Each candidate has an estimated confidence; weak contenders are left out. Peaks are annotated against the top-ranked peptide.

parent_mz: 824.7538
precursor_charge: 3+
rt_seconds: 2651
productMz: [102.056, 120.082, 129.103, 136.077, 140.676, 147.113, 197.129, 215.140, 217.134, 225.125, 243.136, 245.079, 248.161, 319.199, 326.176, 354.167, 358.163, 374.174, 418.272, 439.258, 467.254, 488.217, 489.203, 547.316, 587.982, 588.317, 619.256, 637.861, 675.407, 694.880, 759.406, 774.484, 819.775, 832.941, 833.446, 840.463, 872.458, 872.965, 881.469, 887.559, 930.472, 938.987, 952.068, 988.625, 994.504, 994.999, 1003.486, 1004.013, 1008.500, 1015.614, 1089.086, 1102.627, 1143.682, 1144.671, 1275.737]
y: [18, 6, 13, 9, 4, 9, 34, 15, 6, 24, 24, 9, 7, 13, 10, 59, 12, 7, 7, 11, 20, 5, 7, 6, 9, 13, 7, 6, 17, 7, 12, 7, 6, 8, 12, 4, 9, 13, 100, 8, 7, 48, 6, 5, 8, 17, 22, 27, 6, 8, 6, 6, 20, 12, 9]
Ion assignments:
- immonium E, 102.056
- immonium F, 120.082
- y1-H2O+, 129.103
- y1+, 147.113
- a2+, 197.129
- internal IE-CO, 215.140
- b2+, 225.125
- internal IE, 243.136
- internal ED, 245.079
- y2+, 248.161
- y3+, 319.199
- a3+, 326.176
- b3+, 354.167
- internal LED, 358.163
- internal PFE, 374.174
- y4+, 418.272
- a4+, 439.258
- b4+, 467.254
- internal PFEN, 488.217
- internal EDPF, 489.203
- y5+, 547.316
- internal PFENM, 619.256
- y12++, 637.861
- y6+, 675.407
- y13++, 694.880
- y14++, 759.406
- y7+, 774.484
- y15++, 832.941
- y15++ isotope, 833.446
- y16-H2O++, 872.458
- y16-NH3++, 872.965
- y16++, 881.469
- y8+, 887.559
- y17-NH3++, 930.472
- y17++, 938.987
- y18-H2O++, 994.504
- y18-NH3++, 994.999
- y18++, 1003.486
- y9+, 1015.614
- y11+, 1143.682
Possible sequences: {"[Glu->pyro-Glu]-EIELEDPFENMGAQLVKEVATK": "likely"}
Neutral mass: 2471.240 Da

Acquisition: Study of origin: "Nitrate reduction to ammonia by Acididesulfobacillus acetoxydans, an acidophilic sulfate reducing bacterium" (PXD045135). The sample was obtained from Acididesulfobacillus acetoxydans. Conditions of this sample: strain: DSM 29876; material: cells; medium: anoxic basal medium with glycerol and yeast extract; time: mid-exponential phase; treatment: sulfate as electron acceptor (20 mM sulfate). Protease for the digest: trypsin. Fragmentation by HCD; spectra measured on Orbitrap Exploris 480.